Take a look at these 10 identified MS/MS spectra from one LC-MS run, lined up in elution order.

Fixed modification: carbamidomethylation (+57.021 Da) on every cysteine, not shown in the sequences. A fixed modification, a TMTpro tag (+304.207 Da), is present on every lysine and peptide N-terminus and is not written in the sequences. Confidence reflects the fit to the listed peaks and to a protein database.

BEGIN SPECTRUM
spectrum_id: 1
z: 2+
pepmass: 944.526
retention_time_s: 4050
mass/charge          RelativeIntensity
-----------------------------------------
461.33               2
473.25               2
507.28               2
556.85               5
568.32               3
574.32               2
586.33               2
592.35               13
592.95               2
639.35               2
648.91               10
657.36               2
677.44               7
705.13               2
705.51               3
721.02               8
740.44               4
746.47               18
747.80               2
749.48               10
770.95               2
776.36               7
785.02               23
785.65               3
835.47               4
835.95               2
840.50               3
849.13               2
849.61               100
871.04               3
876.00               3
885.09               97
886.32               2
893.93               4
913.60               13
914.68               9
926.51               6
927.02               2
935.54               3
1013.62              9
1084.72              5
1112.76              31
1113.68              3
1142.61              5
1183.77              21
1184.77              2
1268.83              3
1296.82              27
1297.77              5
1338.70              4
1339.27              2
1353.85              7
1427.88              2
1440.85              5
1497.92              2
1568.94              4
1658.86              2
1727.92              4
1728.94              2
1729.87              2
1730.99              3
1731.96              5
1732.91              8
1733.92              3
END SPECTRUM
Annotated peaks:
461.33  b1
556.85  b8(2+)
592.35  y7
648.91  b10(2+)
677.44  b11(2+)
705.51  y8
721.02  b12(2+)
746.47  b4
749.48  b13(2+)
776.36  y9
785.02  b14(2+)
849.61  b15(2+)
885.09  b16(2+)
935.54  parent-H2O(2+)
1013.62  b7
1084.72  a8
1112.76  b8
1113.68  b8 isotope
1142.61  y13
1183.77  b9
1184.77  b9 isotope
1268.83  a10
1296.82  b10
1297.77  b10 isotope
1353.85  b11
1440.85  b12
1497.92  b13
1568.94  b14
Putative peptide: RVGEPVAVALGSGAEAT, probability 0.99

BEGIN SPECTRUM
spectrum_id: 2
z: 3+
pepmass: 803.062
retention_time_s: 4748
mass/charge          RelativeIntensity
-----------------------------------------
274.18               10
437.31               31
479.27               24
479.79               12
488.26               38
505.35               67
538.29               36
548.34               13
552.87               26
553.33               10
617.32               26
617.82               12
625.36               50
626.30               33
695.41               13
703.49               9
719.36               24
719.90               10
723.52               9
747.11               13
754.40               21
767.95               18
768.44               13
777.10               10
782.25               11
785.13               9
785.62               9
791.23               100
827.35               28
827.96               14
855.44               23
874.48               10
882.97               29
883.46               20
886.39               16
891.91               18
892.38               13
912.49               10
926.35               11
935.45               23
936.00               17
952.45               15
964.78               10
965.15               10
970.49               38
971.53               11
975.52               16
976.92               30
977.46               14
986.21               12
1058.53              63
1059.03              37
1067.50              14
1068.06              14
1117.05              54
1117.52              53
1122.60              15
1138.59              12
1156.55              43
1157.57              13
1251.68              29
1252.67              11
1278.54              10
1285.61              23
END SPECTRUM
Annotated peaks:
274.18  y2
437.31  y3
505.35  b2
538.29  y4
617.32  b9-H2O(2+)
625.36  y5
703.49  b4
719.36  b10(2+)
754.40  y6
777.10  b11(2+)
827.35  b12(2+)
855.44  y7
874.48  b6
882.97  b13-H2O(2+)
891.91  b13(2+)
935.45  b14(2+)
970.49  y8
971.53  y8 isotope
975.52  b7
976.92  b15-H2O(2+)
986.21  b15(2+)
1058.53  b16-H2O(2+)
1067.50  b16(2+)
1117.05  b17(2+)
1122.60  b8
1156.55  y9
1157.57  y9 isotope
1251.68  b9
1252.67  b9 isotope
1285.61  y10
Putative peptide: SIPTGNTFEWDTESTYVR, probability 0.99

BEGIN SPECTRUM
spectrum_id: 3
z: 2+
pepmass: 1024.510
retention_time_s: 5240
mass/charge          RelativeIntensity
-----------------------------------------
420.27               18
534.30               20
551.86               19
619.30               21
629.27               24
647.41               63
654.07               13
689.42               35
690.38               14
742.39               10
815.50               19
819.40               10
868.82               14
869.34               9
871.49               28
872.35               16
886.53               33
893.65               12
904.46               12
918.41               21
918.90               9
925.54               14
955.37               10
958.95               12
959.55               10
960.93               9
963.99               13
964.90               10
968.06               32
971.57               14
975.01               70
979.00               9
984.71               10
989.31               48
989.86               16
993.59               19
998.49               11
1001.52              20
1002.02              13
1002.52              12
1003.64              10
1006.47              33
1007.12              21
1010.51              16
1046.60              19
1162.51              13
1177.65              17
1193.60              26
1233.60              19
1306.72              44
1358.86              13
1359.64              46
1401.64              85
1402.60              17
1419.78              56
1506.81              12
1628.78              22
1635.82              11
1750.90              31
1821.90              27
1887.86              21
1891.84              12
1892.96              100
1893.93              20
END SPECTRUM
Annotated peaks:
420.27  b1
534.30  b2
619.30  a3
629.27  y6
647.41  b3
742.39  y7
815.50  b5
886.53  b6
1002.52  y9
1003.64  y9 isotope
1046.60  b7
1162.51  y10
1193.60  b8
1233.60  y11
1306.72  b9
1401.64  y13
1402.60  y13 isotope
1419.78  b10
1506.81  b11
1628.78  y15
1635.82  b12
1750.90  b13
1821.90  b14
1892.96  b15
1893.93  b15 isotope
Putative peptide: DNLPAACFLLSEDAAH, probability 0.99

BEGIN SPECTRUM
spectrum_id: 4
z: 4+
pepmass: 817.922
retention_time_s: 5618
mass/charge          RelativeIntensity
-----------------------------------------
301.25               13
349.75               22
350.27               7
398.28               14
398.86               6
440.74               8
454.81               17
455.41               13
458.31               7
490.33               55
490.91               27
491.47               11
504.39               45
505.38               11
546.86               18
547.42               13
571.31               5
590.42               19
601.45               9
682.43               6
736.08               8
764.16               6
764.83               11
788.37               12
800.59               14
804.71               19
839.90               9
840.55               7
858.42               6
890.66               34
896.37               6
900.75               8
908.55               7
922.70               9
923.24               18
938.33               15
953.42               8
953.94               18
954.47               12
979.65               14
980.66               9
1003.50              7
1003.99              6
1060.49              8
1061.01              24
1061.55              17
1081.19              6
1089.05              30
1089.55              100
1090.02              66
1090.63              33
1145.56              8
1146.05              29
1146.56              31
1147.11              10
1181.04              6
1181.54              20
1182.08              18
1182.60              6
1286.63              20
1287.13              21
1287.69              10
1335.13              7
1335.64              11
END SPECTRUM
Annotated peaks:
458.31  y3
490.33  b8(2+)
504.39  b3
505.38  b3 isotope
571.31  y4
601.45  b4
682.43  b12(2+)
764.16  y20(3+)
858.42  y7
896.37  y15(2+)
908.55  b7
922.70  y25(3+)
953.94  y16(2+)
979.65  b8
980.66  b8 isotope
1003.99  b18(2+)
1060.49  y18(2+)
1089.05  y19(2+)
1145.56  y20(2+)
1146.56  b20-H2O(2+)
1181.54  y21(2+)
1335.13  y24(2+)
Putative peptide: AAGPPPLAIGDVDLADNDRFTDGDLPWR, probability 0.90

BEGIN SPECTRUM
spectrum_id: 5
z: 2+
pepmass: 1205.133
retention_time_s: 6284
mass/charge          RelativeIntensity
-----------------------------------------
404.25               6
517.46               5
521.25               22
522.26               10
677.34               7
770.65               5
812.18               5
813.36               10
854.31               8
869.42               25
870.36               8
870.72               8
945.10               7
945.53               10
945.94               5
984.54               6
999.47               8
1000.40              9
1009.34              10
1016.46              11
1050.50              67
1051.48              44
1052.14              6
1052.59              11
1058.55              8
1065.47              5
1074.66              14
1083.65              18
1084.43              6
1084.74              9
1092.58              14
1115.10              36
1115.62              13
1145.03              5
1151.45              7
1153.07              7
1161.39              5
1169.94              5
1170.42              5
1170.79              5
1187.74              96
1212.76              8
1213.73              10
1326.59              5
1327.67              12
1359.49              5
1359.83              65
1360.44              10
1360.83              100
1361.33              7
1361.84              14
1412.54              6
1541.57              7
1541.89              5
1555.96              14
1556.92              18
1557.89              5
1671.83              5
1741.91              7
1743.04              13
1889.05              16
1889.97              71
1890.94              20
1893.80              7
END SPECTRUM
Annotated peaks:
404.25  b1
517.46  b2
521.25  y4
770.65  b5
854.31  y7
869.42  b6
870.36  b6 isotope
984.54  b7
1050.50  y9
1051.48  y9 isotope
1083.65  b8
1212.76  b9
1326.59  y11
1359.83  b10
1555.96  b12
1741.91  b14
1889.05  b15
Putative peptide: VIGPVVDVEFPVDAM[Oxidation]PEIY, probability 0.99

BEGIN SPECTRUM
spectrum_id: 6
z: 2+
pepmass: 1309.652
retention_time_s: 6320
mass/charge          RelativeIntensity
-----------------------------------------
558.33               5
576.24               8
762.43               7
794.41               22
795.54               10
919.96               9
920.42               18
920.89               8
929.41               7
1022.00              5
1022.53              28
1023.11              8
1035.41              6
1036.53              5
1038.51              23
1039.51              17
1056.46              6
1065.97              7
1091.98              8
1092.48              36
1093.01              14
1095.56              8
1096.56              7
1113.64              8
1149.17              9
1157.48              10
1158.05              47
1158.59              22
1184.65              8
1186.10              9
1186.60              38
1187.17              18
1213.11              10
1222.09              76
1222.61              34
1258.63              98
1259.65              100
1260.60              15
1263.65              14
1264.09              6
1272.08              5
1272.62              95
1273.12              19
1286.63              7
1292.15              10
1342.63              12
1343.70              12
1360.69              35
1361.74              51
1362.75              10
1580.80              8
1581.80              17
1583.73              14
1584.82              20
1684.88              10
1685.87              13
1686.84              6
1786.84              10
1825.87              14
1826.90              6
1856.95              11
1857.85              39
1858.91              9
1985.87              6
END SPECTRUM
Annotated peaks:
558.33  y7-H2O
576.24  y7
762.43  y8
794.41  b4
795.54  b4 isotope
1035.41  y11
1038.51  b6
1039.51  b6 isotope
1095.56  b7
1258.63  b8
1263.65  y13
1342.63  y14-H2O
1343.70  y14-H2O isotope
1360.69  y14
1580.80  y16
1583.73  b11
1684.88  b12
1685.87  b12 isotope
1856.95  b14
Putative peptide: ELSCPFGYPDLTTAWSALGATG, probability 0.90

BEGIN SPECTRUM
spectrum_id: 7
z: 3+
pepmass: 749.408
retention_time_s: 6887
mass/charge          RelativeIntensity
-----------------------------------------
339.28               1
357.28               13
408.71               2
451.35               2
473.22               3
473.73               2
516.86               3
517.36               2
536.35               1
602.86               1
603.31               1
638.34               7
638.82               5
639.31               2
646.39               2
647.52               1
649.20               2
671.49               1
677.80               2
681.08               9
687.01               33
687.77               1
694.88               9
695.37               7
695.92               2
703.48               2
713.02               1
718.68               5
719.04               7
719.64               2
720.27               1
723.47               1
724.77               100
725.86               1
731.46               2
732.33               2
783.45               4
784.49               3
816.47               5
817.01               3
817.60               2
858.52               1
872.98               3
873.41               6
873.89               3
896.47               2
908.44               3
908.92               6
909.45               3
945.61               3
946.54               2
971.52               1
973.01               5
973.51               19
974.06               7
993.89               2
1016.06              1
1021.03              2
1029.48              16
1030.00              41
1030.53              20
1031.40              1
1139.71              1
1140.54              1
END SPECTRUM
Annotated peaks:
638.34  b10(2+)
646.39  b3
647.52  b3 isotope
694.88  b11(2+)
703.48  b4
872.98  b14(2+)
908.44  b15(2+)
945.61  b6
946.54  b6 isotope
973.01  b16(2+)
1030.00  b17(2+)
Putative peptide: DLIGLESGDALNEIAEILG, probability 0.90

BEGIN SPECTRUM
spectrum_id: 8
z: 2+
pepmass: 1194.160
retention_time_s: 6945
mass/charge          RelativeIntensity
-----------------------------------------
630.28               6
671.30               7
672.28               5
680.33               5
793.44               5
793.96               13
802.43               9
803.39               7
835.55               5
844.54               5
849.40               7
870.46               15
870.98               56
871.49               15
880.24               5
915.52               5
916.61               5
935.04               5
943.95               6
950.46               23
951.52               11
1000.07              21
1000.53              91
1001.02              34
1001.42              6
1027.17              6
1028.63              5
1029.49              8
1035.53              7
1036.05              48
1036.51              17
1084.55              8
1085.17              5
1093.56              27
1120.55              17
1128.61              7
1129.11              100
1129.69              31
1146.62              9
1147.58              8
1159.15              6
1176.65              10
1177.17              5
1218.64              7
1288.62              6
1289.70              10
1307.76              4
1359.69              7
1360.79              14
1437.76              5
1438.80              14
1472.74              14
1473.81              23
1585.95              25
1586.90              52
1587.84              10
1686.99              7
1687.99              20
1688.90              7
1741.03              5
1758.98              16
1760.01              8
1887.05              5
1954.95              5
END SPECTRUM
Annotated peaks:
630.28  y6
802.43  y8
849.40  b5
915.52  y9
950.46  b6
951.52  b6 isotope
1028.63  y10
1029.49  b7-H2O
1128.61  b8-H2O
1129.69  b8-NH3
1146.62  b8
1147.58  b8 isotope
1288.62  b10
1359.69  b11
1437.76  y15
1472.74  b12
1585.95  b13
1686.99  b14
1741.03  b15-NH3
Putative peptide: ENGPFTPVAAALLTAQIADAL, probability 0.90

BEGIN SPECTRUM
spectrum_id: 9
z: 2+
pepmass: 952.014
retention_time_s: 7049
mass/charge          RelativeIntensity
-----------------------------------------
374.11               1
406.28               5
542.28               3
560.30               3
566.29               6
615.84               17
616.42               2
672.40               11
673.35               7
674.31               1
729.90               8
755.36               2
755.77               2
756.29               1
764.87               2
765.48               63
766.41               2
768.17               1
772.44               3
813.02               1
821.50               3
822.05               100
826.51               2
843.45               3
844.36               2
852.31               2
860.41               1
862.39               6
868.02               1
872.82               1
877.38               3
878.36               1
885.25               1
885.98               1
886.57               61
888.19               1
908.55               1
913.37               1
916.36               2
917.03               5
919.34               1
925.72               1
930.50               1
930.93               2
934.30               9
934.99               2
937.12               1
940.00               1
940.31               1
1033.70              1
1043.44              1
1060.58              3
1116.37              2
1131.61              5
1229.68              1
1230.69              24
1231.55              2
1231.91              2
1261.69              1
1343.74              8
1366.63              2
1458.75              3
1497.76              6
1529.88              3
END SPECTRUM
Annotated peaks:
406.28  b1
542.28  y5-H2O
560.30  y5
673.35  y6
674.31  y6 isotope
772.44  y7
843.45  y8
1060.58  b7
1131.61  b8
1230.69  b9
1231.55  b9 isotope
1343.74  b10
1458.75  b11
1497.76  y14
1529.88  b12
Putative peptide: TPEEVAEAVLDALEL, probability 0.90

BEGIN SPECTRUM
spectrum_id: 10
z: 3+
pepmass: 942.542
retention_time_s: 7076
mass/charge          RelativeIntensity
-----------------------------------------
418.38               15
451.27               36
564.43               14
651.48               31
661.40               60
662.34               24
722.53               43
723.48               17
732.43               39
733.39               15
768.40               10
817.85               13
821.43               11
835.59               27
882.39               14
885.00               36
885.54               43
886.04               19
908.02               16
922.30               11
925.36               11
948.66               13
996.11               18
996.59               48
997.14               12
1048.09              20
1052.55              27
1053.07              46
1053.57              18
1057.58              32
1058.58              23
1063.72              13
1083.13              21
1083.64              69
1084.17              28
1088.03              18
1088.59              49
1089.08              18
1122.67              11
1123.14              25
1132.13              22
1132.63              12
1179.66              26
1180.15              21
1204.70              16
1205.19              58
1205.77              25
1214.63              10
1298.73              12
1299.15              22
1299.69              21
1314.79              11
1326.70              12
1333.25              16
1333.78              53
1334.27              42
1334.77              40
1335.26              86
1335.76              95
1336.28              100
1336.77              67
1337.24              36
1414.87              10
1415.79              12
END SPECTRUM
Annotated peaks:
418.38  b1 or y5(2+)
451.27  y1
564.43  y2
651.48  y3
661.40  b4
662.34  b4 isotope
722.53  y4
723.48  y4 isotope
732.43  b5
733.39  b5 isotope
821.43  y12(2+)
835.59  y5
885.00  y14(2+)
948.66  y6
996.11  b17(2+)
1048.09  y17(2+)
1053.07  b18(2+)
1057.58  b8
1058.58  b8 isotope
1063.72  y7
1083.13  y18(2+)
1088.59  b19(2+)
1122.67  b20-H2O(2+)
1204.70  y21(2+)
1214.63  y8
1298.73  b11
1414.87  y10
Putative peptide: LGADAPLDAGILTVEDIIASIK plus a sodium ion in place of a proton (+21.982 Da), site not determined, probability 0.90

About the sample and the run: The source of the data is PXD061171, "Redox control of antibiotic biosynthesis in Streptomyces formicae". The specimen is from Streptomyces formicae. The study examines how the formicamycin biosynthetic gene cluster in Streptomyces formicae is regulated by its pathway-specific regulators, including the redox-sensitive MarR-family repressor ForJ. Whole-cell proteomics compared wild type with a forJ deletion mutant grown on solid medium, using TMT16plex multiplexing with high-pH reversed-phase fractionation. Sample details: material: whole-cell biomass; medium: SFM agar; time: 5 days growth. The proteins underwent trypsin digestion. Instrument: Orbitrap Eclipse, CID. Expect fragment mass errors of up to 0.5 m/z.